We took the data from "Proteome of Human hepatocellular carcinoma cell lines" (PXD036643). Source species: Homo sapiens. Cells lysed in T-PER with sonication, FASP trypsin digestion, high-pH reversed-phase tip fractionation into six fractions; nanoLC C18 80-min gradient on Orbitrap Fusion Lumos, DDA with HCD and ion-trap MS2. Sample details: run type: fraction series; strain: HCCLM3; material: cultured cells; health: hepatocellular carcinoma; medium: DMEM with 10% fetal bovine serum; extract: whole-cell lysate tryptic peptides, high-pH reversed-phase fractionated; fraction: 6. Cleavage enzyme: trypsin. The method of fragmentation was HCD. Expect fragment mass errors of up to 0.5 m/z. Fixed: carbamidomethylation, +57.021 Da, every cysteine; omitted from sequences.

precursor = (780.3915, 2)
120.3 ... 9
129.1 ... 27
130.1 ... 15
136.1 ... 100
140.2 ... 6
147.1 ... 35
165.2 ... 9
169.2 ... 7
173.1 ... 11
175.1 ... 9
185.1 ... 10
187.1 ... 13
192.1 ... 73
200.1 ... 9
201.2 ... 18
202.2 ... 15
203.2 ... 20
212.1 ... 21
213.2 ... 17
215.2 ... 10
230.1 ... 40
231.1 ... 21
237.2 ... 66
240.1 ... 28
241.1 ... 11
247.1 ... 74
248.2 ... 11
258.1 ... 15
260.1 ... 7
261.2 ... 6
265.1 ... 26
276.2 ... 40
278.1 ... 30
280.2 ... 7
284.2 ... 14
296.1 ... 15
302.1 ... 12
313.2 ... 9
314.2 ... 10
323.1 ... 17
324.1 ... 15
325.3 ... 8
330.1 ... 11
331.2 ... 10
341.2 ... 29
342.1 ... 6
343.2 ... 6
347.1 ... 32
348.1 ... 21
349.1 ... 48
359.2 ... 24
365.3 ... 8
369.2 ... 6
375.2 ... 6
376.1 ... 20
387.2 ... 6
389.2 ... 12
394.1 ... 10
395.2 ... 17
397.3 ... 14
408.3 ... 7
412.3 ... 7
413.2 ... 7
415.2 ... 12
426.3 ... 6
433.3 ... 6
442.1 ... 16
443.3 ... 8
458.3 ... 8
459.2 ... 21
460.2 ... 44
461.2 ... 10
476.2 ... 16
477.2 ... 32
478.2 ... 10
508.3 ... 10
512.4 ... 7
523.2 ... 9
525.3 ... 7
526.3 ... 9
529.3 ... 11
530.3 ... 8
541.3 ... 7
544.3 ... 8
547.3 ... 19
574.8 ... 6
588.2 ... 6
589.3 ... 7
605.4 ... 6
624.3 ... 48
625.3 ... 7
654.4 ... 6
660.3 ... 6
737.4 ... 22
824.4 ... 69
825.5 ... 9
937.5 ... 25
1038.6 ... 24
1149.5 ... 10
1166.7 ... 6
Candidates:
* YTEQTISLFQAMK (99%)
PTMs: none; Chemical formula: C70H110N16O22S; Theoretical neutral mass: 1558.7701 Da; Precursor error: -1.1 ppm; Source protein: Plectin (PLEC, Q15149); Taxon: Homo sapiens; Specificity: one end was not made by the enzyme
Fragment annotation:
* 129.1 = y1-H2O
* 147.1 = y1
* 237.2 = a2
* 247.1 = b2-H2O
* 260.1 = y2-H2O
* 265.1 = b2
* 278.1 = y2
* 349.1 = y3
* 369.2 = y6^2
* 376.1 = b3-H2O
* 394.1 = b3
* 459.2 = y4-H2O
* 460.2 = y4-NH3 or y8-H2O^2
* 477.2 = y4
* 478.2 = y4 isotope
* 574.8 = y10-H2O^2
* 605.4 = b5-H2O
* 624.3 = y5
* 625.3 = y5 isotope
* 737.4 = y6
* 824.4 = y7
* 825.5 = y7 isotope
* 937.5 = y8
* 1038.6 = y9
* 1149.5 = y10-NH3
* 1166.7 = y10